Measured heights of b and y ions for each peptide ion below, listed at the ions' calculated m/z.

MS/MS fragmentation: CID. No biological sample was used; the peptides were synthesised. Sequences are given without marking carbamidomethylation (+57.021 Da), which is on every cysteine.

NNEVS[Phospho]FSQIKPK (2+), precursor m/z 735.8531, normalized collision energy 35
[
229.093 : 3 b2
244.166 : 29 y2
358.136 : 16 b3
372.261 : 24 y3
457.204 : 12 b4
485.345 : 10 y4
557.289 : 2 y9++
613.403 : 16 y5
614.274 : 8 b10++
621.810 : 4 y10++
624.203 : 2 b5
662.800 : 3 b11++
678.832 : 100 y11++
700.435 : 23 y6
771.271 : 2 b6
847.504 : 10 y7
986.362 : 1 b8
1014.502 : 24 y8
1099.446 : 10 b9
1113.570 : 11 y9
1227.541 : 17 b10
1242.613 : 1 y10
]

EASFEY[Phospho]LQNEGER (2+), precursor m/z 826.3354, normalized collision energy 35
[
288.119 : 2 b3
304.162 : 4 y2
361.183 : 36 y3
435.187 : 3 b4
490.226 : 32 y4
564.230 : 6 b5
604.269 : 100 y5
609.245 : 8 y9++
682.780 : 38 y10++
726.296 : 54 y11++
732.327 : 71 y6
761.814 : 18 y12++
807.260 : 27 b6
845.411 : 81 y7
920.344 : 19 b7
1048.402 : 29 b8
1088.441 : 81 y8
1162.445 : 8 b9
1217.483 : 34 y9
1291.488 : 18 b10
1348.509 : 2 b11
1364.552 : 11 y10
1451.584 : 4 y11
1477.552 : 8 b12
]

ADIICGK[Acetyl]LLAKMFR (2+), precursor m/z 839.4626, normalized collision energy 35
[
300.155 : 10 b3
322.187 : 7 y2
413.239 : 5 b4
453.228 : 26 y3
457.244 : 1 b8++
513.786 : 3 b9++
524.820 : 2 y8++
549.305 : 2 b10++
553.331 : 7 y9++
573.270 : 4 b5
581.323 : 41 y4
613.352 : 3 b11++
630.292 : 4 b6
633.346 : 48 y10++
652.360 : 55 y5
678.873 : 2 b12++
689.888 : 46 y11++
746.431 : 100 y12++
752.407 : 3 b13++
765.444 : 41 y6
800.397 : 17 b7
803.944 : 10 y13++
878.528 : 40 y7
913.481 : 14 b8
1026.565 : 16 b9
1048.634 : 15 y8
1097.602 : 13 b10
1105.655 : 59 y9
1225.697 : 2 b11
1265.686 : 81 y10
1356.738 : 7 b12
1378.770 : 11 y11
1503.806 : 7 b13
]

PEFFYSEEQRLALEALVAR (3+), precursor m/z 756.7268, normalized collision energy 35
[
227.103 : 5 b2
345.224 : 2 y3
374.171 : 8 b3
458.309 : 3 y4
521.239 : 3 b4
529.346 : 7 y5
556.351 : 3 y10++
620.380 : 6 y11++
657.293 : 7 b10++
658.388 : 11 y6
684.303 : 7 b5
713.836 : 4 b11++
749.423 : 4 y13++
771.472 : 11 y7
792.939 : 32 y14++
805.896 : 6 b13++
842.509 : 5 y8
870.417 : 6 b14++
874.471 : 42 y15++
905.936 : 7 b15++
948.005 : 41 y16++
955.594 : 2 y9
962.478 : 2 b16++
1012.012 : 2 b17++
1021.539 : 100 y17++
1029.420 : 2 b8
1086.060 : 16 y18++
]

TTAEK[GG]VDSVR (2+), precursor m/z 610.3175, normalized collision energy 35
[
175.119 : 3 y1
203.103 : 3 b2
274.187 : 6 y2
361.219 : 30 y3
403.182 : 6 b4
409.230 : 10 y6++
473.727 : 7 b8++
476.246 : 44 y4
509.270 : 100 y8++
559.794 : 14 y9++
575.315 : 49 y5
645.320 : 15 b5
744.389 : 23 b6
817.453 : 30 y6
859.416 : 19 b7
946.495 : 22 y7
1017.532 : 24 y8
1045.516 : 12 b9
]

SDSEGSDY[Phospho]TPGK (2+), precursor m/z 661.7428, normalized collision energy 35
[
203.066 : 3 b2
204.134 : 3 y2
290.098 : 3 b3
301.187 : 65 y3
402.235 : 24 y4
419.141 : 11 b4
476.162 : 12 b5
517.197 : 8 y9++
560.713 : 65 y10++
563.194 : 14 b6
618.227 : 12 y11++
645.264 : 43 y5
678.221 : 10 b7
760.291 : 45 y6
847.323 : 45 y7
904.345 : 100 y8
921.251 : 16 b8
1022.299 : 44 b9
1033.387 : 6 y9
1119.351 : 4 b10
1120.419 : 7 y10
1176.373 : 8 b11
]

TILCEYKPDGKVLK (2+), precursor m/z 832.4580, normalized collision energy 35
[
260.197 : 5 y2
328.223 : 7 b3
359.265 : 9 y3
442.782 : 2 y8++
454.731 : 2 b7++
487.360 : 2 y4
488.254 : 5 b4
544.382 : 54 y5
588.835 : 3 y10++
589.282 : 4 b10++
617.296 : 12 b5
653.329 : 7 b11++
659.409 : 9 y6
668.850 : 37 y11++
702.863 : 25 b12++
725.392 : 100 y12++
756.461 : 92 y7
759.405 : 34 b13++
780.360 : 17 b6
781.934 : 11 y13++
884.556 : 29 y8
908.455 : 11 b7
1005.507 : 1 b8
1047.620 : 36 y9
1120.534 : 53 b9
1176.662 : 21 y10
1177.556 : 14 b10
1305.651 : 14 b11
1336.693 : 16 y11
1404.719 : 12 b12
1449.777 : 5 y12
1517.803 : 5 b13
]

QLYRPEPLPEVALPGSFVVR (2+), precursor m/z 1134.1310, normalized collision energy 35
[
561.314 : 9 b4
587.335 : 2 y11++
658.367 : 2 b5
740.930 : 2 y14++
761.430 : 27 y7
787.410 : 34 b6
853.977 : 2 y16++
874.515 : 11 y8
932.028 : 11 y17++
945.552 : 11 y9
997.547 : 14 b8
1013.560 : 9 y18++
1044.620 : 41 y10
1047.075 : 5 b19++
1070.102 : 9 y19++
1094.599 : 5 b9
1223.642 : 20 b10
1270.715 : 34 y12
1322.710 : 5 b11
1393.747 : 7 b12
1480.852 : 100 y14
1506.832 : 32 b13
1706.948 : 45 y16
]

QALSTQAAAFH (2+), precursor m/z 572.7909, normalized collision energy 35
[
200.103 : 13 b2
303.145 : 29 y2
313.187 : 77 b3
322.661 : 2 y6++
373.185 : 5 y7++
374.182 : 63 y3
400.219 : 14 b4
416.701 : 25 y8++
445.219 : 57 y4
473.243 : 100 y9++
501.267 : 10 b5
508.762 : 8 y10++
516.257 : 96 y5
629.325 : 25 b6
644.315 : 82 y6
700.362 : 5 b7
745.363 : 80 y7
771.400 : 13 b8
832.395 : 84 y8
842.437 : 10 b9
945.479 : 59 y9
989.505 : 17 b10
1016.516 : 2 y10
]